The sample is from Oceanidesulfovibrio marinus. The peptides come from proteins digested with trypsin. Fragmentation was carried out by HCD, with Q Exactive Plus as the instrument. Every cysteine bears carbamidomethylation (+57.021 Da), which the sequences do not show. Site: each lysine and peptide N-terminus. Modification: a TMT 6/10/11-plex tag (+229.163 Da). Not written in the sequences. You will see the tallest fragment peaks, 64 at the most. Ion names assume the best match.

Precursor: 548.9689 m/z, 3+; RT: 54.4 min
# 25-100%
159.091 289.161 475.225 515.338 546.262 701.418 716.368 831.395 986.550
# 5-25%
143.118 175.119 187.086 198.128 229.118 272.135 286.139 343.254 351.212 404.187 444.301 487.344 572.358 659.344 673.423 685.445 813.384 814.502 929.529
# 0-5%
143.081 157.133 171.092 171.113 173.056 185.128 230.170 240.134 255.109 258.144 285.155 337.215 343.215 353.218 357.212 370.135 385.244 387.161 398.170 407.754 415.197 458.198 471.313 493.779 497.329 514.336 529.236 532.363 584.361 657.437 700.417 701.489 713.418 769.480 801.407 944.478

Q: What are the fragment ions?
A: 175.12 y1, 289.16 y2, 404.19 y3, 475.23 y4, 546.26 y5, 659.34 y6, 716.37 y7, 831.40 y8, 944.48 y9, 343.25 b1, 444.30 b2, 515.34 b3, 701.42 b4, 814.50 b5, 929.53 b6, 986.55 b7, 272.14 y2-NH3, 387.16 y3-NH3, 458.20 y4-NH3, 529.24 y5-NH3, 813.38 y8-H2O, 497.33 b3-H2O, 487.34 a3, 673.42 a4, 143.08 int(AA), 143.12 int(GL-CO), 157.13 int(LA-CO), 171.11 int(GL), 173.06 int(DG), 185.13 int(LA), 229.12 int(LD), 286.14 int(LDG), 415.20 int(WLD), 159.09 immonium W, 230.17 whole tag

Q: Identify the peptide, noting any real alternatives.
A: LTAWLDGLAADNR
Chance of being right: 0.99